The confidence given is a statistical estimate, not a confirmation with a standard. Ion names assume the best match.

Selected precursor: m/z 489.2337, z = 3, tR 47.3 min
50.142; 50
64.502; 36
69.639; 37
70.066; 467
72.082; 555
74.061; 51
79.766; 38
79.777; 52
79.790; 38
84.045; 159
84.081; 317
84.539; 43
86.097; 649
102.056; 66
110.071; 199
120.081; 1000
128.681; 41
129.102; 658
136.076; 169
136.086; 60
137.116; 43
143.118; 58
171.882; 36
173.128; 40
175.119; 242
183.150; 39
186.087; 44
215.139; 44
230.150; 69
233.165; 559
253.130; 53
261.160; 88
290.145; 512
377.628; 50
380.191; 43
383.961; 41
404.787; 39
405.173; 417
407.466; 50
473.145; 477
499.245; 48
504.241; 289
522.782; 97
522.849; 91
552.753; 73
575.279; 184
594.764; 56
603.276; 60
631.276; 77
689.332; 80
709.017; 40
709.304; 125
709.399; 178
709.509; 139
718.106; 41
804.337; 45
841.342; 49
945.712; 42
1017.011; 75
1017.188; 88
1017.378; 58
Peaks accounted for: y1 +R = 175.119 | y2 +D = 290.145 | y3 +D = 405.173 | y4 +V = 504.241 | y5 +A = 575.279 | y10++ = 552.753 | y11++ +T = 603.276 | b2 +FL = 261.160 | y11-NH3++ = 594.764 | b7-H2O++ = 380.191 | a2 = 233.165 | int NA = 186.087 | int LT = 215.139 | int TK = 230.150 | imm. V = 72.082 | imm. T = 74.061 | imm. K-NH3 = 84.081 | imm. L/I = 86.097 | imm. F = 120.081
Proposed peptides:
#1 FLTKGDN[Deamidated]NAVDDR - probable, 85%
#2 FLTKGDNN[Deamidated]AVDDR - outside chance, 15%
Modified residues: deamidation on N7; Formula: C61H96N18O24; Calculated monoisotopic mass: 1464.6845 Da; Precursor error: -3.6 ppm; Intensity explained: 55%; Bonds covered: 7 of 12; Precursor neutral mass: 1464.679 Da; Residues the ladder does not order: F1-L2, K4-N8

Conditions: The analysed material came from Homo sapiens. Conditions of this sample: strain: U2OS; material: cells; method: SILAC labelling, Q Exactive. The digestion used trypsin. Fragmentation technique: HCD.